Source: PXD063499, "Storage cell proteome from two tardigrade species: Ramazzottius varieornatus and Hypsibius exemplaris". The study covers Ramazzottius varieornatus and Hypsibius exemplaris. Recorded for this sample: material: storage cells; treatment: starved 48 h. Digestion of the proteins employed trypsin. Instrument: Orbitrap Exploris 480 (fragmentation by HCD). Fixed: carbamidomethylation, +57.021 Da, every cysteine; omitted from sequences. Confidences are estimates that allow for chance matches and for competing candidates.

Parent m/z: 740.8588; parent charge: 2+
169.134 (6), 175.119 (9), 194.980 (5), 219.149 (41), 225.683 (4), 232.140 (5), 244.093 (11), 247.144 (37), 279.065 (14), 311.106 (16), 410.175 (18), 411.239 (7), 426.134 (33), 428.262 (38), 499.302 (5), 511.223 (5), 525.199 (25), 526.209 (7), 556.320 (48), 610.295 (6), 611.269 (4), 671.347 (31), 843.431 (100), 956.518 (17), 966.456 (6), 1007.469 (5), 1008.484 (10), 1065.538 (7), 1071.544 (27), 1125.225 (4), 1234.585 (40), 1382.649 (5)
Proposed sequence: VFM[Dioxidation]DITADGAPVGR
Confidence: 0.90
Close rivals: n/a
Modified residues: dioxidation on M3; Precursor error: +0.2 ppm; Intensity explained: 88%; Cleavages seen: 10 of 13; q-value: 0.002; Protein match: Peptidyl-prolyl cis-trans isomerase (RvY_17896-1, A0A1D1W9H5); Location: 7-20; Neutral mass: 1479.703 Da; Order not fixed by the main ion series: V1-F2, T6-A7, P11-V12
Fragment matches: 175.119 (y1) | 232.140 (y2) | 428.262 (y4) | 499.302 (y5) | 556.320 (y6) | 671.347 (y7) | 843.431 (y9) | 956.518 (y10) | 1071.544 (y11) | 1234.585 (y12) | 247.144 (b2) | 410.175 (b3) | 525.199 (b4) | 411.239 (y4-NH3) | 219.149 (a2) | 244.093 (int. ADG) | 279.065 (int. M[Dioxidation]D) | 311.106 (int. FM[Dioxidation]) | 426.134 (int. FM[Dioxidation]D)